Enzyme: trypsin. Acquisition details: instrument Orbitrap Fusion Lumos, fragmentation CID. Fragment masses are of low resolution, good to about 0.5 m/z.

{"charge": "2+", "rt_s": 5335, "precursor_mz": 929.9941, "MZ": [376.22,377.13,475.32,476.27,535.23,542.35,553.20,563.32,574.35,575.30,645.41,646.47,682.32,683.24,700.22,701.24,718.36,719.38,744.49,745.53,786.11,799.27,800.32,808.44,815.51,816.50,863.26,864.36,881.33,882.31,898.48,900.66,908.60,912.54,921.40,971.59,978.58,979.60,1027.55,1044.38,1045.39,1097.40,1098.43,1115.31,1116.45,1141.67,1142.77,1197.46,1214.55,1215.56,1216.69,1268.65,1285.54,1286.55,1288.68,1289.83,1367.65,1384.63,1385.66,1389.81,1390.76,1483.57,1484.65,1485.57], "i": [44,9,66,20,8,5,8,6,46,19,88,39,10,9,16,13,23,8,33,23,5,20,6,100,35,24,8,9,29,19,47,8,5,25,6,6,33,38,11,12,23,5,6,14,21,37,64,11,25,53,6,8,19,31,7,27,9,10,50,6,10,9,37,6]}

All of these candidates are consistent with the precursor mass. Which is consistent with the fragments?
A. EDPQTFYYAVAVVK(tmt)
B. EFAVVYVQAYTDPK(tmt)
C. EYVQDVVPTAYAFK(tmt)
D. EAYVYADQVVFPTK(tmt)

The answer is EDPQTFYYAVAVVK(tmt), option A. Matched ions (b and y): 19 for A, 3 for B, 3 for C and 4 for D.

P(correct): 0.99
Fragment assignments:
376.22  y1
377.13  y1 M+1
475.32  y2
476.27  y2 M+1
553.20  b5-H2O
574.35  y3
575.30  y3 M+1
645.41  y4
646.47  y4 M+1
700.22  b6-H2O
718.36  b6
719.38  b6 M+1
744.49  y5
808.44  y12++
815.51  y6
863.26  b7-H2O
864.36  b7-NH3
881.33  b7
882.31  b7 M+1
978.58  y7
1044.38  b8
1097.40  b9-H2O
1098.43  b9-NH3
1115.31  b9
1141.67  y8
1197.46  b10-NH3
1214.55  b10
1268.65  b11-NH3
1285.54  b11
1288.68  y9
1367.65  b12-NH3
1384.63  b12
1389.81  y10
1483.57  b13